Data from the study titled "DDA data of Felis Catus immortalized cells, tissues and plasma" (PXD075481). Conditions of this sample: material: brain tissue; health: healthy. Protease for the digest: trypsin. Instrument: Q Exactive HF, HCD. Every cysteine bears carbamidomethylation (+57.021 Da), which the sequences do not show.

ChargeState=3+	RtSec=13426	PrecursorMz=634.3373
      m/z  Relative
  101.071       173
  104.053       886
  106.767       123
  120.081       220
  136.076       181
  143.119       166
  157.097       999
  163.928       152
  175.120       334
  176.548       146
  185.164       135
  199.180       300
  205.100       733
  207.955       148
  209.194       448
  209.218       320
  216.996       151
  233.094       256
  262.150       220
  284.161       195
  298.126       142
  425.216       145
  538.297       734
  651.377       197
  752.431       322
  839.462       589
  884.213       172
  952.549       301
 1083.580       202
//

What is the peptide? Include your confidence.
TMTTGAIAAMLSTILYSR [99%]

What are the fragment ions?
104.053,imm. M
136.076,imm. Y
175.120,y(1)
205.100,a(2)
233.094,b(2)
262.150,y(2)
425.216,y(3)
538.297,y(4)
651.377,y(5)
752.431,y(6)
839.462,y(7)
952.549,y(8)
1083.580,y(9)

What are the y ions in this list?
y1, y2, y3, y4, y5, y6, y7, y8 and y9.

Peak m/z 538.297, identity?
Identity of m/z 538.297: y(4) - the last 4 residues (LYSR), charge 1+.

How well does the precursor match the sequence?
The deviation from the calculated m/z of 634.3339 is +5.4 ppm.

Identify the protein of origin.
Proteasome subunit beta (PSMB1, A0ABI7YW95), residues 110 to 127.